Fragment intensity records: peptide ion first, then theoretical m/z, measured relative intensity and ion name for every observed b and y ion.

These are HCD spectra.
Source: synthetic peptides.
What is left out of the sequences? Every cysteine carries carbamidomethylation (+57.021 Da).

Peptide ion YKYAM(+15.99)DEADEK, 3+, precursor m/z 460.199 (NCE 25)
  1103.4351	2% b9
  1087.4248	2% y9
  988.4081	2% b8
  924.3615	5% y8
  917.3710	5% b7
  853.3244	7% y7
  788.3284	17% b6
  706.2890	60% y6
  673.3014	7% b5
  616.7424	1% b10^2
  608.2635	80% y10^2
  591.2620	27% y5
  552.2211	8% b9^2
  544.2161	20% y9^2
  526.2660	14% b4
  494.7077	4% b8^2
  462.6844	5% y8^2
  462.2195	100% y4
  459.1891	16% b7^2
  455.2289	7% b3
  427.1658	7% y7^2
  394.6678	24% b6^2
  391.1823	19% y3
  353.6481	2% y6^2
  337.1544	11% b5^2
  296.1347	1% y5^2
  292.1656	25% b2
  276.1554	80% y2
  263.6367	1% b4^2
  231.6134	2% y4^2
  147.1128	14% y1

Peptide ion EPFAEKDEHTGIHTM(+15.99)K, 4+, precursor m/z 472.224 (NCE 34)
  940.4669	8% y8
  803.4080	39% y7
  756.8592	25% y13^2
  721.3406	30% y12^2
  702.3604	43% y6
  656.8193	59% y11^2
  645.3389	15% y5
  592.7719	52% y10^2
  592.7646	52% b10^2
  580.5947	14% b15^3
  553.9313	44% y14^3
  535.2584	23% y9^2
  532.2548	67% y4
  504.9086	87% y13^3
  497.9003	7% b13^3
  481.2295	19% y12^3
  470.7371	32% y8^2
  445.2082	13% b4
  438.2153	28% y11^3
  402.2076	55% y7^2
  395.5170	6% y10^3
  395.5121	6% b10^3
  395.1959	100% y3
  357.1747	31% y9^3
  351.6838	20% y6^2
  351.6765	20% b6^2
  323.1731	7% y5^2
  314.1605	37% y8^3
  294.1482	42% y2
  266.6310	44% y4^2
  227.1026	12% b2
  147.1128	87% y1

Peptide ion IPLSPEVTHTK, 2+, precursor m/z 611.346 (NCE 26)
  1108.5997	6% y10
  1011.5469	22% y9
  898.4629	31% y8
  811.4308	39% y7
  554.8035	100% y10^2
  538.2928	2% b10^2
  506.2771	2% y9^2
  449.7351	6% y8^2
  411.2602	14% b4
  406.2191	6% y7^2
  324.2282	6% b3
  248.1605	5% y2
  211.1441	24% b2
  147.1128	3% y1

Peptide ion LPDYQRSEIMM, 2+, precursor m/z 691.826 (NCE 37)
  1269.5602	29% y10
  1233.5933	3% b10
  1172.5074	49% y9
  1102.5527	15% b9
  1057.4805	44% y8
  989.4687	100% b8
  894.4172	15% y7
  773.3940	3% b6
  766.3586	12% y6
  635.2838	2% y10^2
  617.3002	5% b10^2
  495.2380	28% b8^2
  326.1711	8% b3
  281.0988	28% y2
  211.1441	9% b2
  150.0583	36% y1

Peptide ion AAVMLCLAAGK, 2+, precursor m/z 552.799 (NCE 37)
  962.5162	18% y9
  863.4478	72% y8
  732.4073	100% y7
  619.3232	87% y6
  459.2926	37% y5
  373.1904	5% b4
  346.2085	61% y4
  275.1714	67% y3
  242.1499	80% b3
  204.1343	35% y2
  147.1128	21% y1
  143.0815	61% b2

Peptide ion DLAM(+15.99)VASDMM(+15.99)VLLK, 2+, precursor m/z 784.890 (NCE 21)
  1422.6677	9% b13
  1340.6622	2% y12
  1309.5836	10% b12
  1269.6251	8% y11
  1196.4996	9% b11
  1122.5897	39% y10
  1097.4312	3% b10
  1023.5213	100% y9
  952.4842	61% y8
  950.3958	3% b9
  865.4521	16% y7
  819.3553	2% b8
  750.4252	7% y6
  704.3284	7% b7
  670.8348	42% y12^2
  635.3162	38% y11^2
  619.3848	5% y5
  617.2963	32% b6
  546.2592	49% b5
  472.3493	5% y4
  447.1908	45% b4
  373.2809	13% y3
  300.1554	15% b3
  260.1969	15% y2
  229.1183	10% b2
  147.1128	14% y1

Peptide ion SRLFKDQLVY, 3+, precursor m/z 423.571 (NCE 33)
  875.4734	5% b7
  747.4148	19% b6
  632.3879	14% b5
  504.2929	27% b4
  494.7823	4% b8^2
  438.2403	9% b7^2
  374.2110	13% b6^2
  357.2245	5% b3
  281.1496	3% y2
  244.1404	8% b2
  182.0812	100% y1

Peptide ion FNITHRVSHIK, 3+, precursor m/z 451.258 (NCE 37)
  977.5639	26% y8
  955.5108	2% b8
  876.5162	15% y7
  769.4104	3% b6
  739.4573	9% y6
  602.8491	16% y10^2
  583.3562	6% y5
  545.8276	20% y9^2
  489.2856	34% y8^2
  484.2878	8% y4
  478.2591	2% b8^2
  438.7617	16% y7^2
  397.2558	8% y3
  375.2027	2% b3
  262.1186	62% b2
  260.1969	50% y2
  147.1128	100% y1

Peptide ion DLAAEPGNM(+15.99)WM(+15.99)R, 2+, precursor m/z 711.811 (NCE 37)
  1194.5031	1% y10
  1123.4659	1% y9
  1052.4288	2% y8
  923.3862	20% y7
  826.3334	5% y6
  768.3522	5% b8
  655.2690	2% y4
  508.2337	5% y3
  500.2351	1% b5
  462.1967	21% y7^2
  413.6704	1% y6^2
  371.1925	16% b4
  322.1544	3% y2
  300.1554	81% b3
  229.1183	100% b2
  175.1190	10% y1